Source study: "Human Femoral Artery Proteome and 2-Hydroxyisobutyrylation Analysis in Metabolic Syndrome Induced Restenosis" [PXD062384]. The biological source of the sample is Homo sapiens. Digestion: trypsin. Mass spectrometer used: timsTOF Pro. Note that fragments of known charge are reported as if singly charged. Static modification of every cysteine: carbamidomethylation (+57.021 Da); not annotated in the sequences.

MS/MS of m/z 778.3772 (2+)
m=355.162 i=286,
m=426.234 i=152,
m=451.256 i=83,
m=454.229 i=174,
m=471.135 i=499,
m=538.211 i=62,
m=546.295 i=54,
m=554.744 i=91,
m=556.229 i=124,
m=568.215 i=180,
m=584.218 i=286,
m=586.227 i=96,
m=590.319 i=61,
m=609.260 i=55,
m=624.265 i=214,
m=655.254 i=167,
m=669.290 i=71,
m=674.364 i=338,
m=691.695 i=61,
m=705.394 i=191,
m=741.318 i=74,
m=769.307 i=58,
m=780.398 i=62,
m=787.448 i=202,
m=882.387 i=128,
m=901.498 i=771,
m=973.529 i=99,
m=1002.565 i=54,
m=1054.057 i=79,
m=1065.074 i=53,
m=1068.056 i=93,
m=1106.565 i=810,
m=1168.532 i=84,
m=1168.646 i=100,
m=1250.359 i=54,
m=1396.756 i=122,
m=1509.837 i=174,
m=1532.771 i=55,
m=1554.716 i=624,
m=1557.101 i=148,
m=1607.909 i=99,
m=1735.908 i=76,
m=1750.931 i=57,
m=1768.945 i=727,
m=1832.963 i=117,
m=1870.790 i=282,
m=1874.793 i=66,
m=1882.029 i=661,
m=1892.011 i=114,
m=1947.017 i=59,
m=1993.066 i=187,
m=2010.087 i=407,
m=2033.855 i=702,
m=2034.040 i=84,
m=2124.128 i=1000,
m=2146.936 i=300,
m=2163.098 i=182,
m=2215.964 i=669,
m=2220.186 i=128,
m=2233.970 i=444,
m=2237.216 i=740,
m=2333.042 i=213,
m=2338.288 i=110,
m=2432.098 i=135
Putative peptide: [Gln->pyro-Glu]-QEDDLANINQWVK
Certainty: 90%
Mods: cyclisation to pyroglutamate on the N-terminus | Taxon: Homo sapiens | Residues the ladder does not order: Q1-D4, N9-K13
Marked peaks: 451.26 is y7^2+ | 471.14 is b4 | 556.23 is a5 | 584.22 is b5 | 655.25 is b6 | 674.36 is y5 | 769.31 is b7 | 787.45 is y6 | 882.39 is b8 | 901.50 is y7